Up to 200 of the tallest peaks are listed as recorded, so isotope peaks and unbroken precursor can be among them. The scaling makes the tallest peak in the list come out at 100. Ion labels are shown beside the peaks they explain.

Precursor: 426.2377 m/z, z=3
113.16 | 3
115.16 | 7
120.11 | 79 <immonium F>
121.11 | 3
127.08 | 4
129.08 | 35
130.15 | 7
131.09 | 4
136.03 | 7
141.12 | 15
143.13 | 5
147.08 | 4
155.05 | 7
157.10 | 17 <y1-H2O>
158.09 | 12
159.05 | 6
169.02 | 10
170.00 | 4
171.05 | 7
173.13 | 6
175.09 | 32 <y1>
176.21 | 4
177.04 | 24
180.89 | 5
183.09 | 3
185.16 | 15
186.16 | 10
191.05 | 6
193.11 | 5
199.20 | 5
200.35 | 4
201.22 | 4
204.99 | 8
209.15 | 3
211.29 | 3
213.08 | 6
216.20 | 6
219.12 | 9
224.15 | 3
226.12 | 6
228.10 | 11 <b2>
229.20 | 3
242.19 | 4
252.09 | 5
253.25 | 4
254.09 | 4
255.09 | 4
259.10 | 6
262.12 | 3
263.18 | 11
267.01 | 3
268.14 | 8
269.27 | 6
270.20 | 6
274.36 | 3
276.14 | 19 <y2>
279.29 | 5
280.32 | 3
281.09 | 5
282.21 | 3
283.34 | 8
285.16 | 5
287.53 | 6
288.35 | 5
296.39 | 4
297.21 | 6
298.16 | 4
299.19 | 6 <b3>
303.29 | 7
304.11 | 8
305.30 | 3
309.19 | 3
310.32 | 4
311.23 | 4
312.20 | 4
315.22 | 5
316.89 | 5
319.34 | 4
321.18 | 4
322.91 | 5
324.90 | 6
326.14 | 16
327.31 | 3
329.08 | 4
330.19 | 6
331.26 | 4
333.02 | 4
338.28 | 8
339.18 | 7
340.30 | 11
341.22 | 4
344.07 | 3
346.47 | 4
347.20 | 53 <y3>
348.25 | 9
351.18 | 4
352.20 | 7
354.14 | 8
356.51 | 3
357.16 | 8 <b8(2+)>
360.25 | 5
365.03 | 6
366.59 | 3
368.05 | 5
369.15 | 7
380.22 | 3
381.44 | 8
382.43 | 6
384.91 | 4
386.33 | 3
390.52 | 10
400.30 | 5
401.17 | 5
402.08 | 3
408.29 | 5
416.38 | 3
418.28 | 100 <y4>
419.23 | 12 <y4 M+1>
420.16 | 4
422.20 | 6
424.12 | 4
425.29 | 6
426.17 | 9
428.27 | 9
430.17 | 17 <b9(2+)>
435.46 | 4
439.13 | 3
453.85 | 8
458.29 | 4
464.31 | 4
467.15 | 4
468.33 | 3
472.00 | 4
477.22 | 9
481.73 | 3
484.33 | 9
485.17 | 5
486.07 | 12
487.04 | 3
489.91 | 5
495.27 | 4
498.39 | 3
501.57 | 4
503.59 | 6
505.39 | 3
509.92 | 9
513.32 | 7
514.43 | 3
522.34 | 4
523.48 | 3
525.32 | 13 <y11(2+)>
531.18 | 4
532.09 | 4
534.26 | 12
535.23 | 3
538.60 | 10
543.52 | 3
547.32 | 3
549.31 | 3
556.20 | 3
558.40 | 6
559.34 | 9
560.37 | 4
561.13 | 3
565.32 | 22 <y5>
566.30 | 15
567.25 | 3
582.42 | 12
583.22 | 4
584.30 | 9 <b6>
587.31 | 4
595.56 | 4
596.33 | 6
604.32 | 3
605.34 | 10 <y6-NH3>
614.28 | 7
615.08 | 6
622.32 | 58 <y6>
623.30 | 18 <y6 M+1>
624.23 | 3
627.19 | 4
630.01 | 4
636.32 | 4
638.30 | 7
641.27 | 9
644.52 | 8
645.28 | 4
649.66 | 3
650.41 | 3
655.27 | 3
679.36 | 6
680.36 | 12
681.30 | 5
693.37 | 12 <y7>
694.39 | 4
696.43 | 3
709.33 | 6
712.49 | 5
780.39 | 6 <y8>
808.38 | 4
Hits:
- VKAPTSAGFAATR: confident, 99%
Monoisotopic mass: 1275.6935 Da
Cleavages seen: 10 of 12
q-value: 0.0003
Protein: Lipoyl synthase (lipA, A0A7Y7QU98)
Measured neutral mass: 1275.691 Da
Order not fixed by the main ion series: V1-K2, P4-T5

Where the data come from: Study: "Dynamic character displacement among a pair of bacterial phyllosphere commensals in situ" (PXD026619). The study's record names Rhizobium sp. Leaf68 and Sphingomonas sp. Leaf257. Proteolytic enzyme: trypsin. Spectra were recorded on Orbitrap Fusion using HCD fragmentation. Fragment masses are of low resolution, good to about 0.5 m/z.